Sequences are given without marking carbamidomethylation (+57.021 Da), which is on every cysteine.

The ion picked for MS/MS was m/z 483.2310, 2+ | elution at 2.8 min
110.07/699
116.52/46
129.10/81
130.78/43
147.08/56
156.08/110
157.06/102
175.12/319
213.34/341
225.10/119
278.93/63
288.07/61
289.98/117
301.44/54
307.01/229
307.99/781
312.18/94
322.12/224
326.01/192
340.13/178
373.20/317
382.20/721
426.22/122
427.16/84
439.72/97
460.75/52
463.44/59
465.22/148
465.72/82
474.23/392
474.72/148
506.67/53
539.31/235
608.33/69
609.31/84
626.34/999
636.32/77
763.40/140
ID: SDHSLNHR 99%
Modifications: none
Calculated monoisotopic mass: 964.4475 Da
Mass error: -0.0 ppm
Intensity explained: 65%
Bonds covered: 7 of 7
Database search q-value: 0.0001
Source protein: Cubilin (cubn, A0A8M9PME6)
Precursor neutral mass: 964.447 Da
Residues whose order the peaks leave open: none
Peak labels:
175.12 y1
312.18 y2
426.22 y3
539.31 y4
626.34 y5
763.40 y6
382.20 y6++
439.72 y7++
340.13 b3
427.16 b4
608.33 y5-H2O
609.31 y5-NH3
373.20 y6-H2O++
322.12 b3-H2O
474.23 p-H2O++
474.72 p-NH3++
225.10 HS internal
110.07 Imm-H

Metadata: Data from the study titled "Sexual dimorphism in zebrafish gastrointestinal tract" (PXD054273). Taxonomy: Danio rerio. Sample details: material: gastrointestinal tract. Protease: trypsin. Instrument and fragmentation method: Q Exactive HF, HCD.